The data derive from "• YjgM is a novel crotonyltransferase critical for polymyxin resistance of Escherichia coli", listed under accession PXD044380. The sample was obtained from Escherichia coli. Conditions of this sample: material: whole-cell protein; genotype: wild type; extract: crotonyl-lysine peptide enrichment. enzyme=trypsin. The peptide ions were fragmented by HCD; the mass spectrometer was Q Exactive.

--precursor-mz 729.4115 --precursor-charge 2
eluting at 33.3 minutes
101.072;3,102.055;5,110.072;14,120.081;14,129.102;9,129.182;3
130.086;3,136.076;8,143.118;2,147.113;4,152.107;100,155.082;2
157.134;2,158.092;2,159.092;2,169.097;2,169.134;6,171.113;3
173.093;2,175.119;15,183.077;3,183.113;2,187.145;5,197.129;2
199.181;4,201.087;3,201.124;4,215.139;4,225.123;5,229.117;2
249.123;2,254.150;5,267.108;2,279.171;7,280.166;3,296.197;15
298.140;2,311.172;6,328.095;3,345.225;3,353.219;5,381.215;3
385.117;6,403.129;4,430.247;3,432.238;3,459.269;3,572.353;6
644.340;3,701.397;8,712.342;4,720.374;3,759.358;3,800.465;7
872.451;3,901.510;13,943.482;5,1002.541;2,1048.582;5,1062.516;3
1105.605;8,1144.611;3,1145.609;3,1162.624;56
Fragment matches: y1+ 175.119, y3+ 345.225, y4+ 459.269, y5+ 572.353, y6+ 701.397, y7+ 800.465, y8+ 901.510, y9+ 1048.582, y10+ 1105.605, y11+ 1162.624, b2+ 296.197, b3+ 353.219, y1-NH3+ 158.092, y11-H2O+ 1144.611, y11-NH3+ 1145.609, b2-NH3+ 279.171, internal K[+68.0262]GG 311.172, E immonium 102.055, F immonium 120.081
Assignment: VK[+68.0262]GGFTVELNGIR (secure)
Modified residues: crotonylation on K2; Precursor mass error: +3.2 ppm; Intensity explained: 41%; Cleavages seen: 10 of 12; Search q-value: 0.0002; From protein: Small ribosomal subunit protein bS1 (rpsA, P0AG69); Taxon: Escherichia coli; Measured neutral mass: 1456.808 Da; Order not shown by the fragments: V1-K2, G11-I12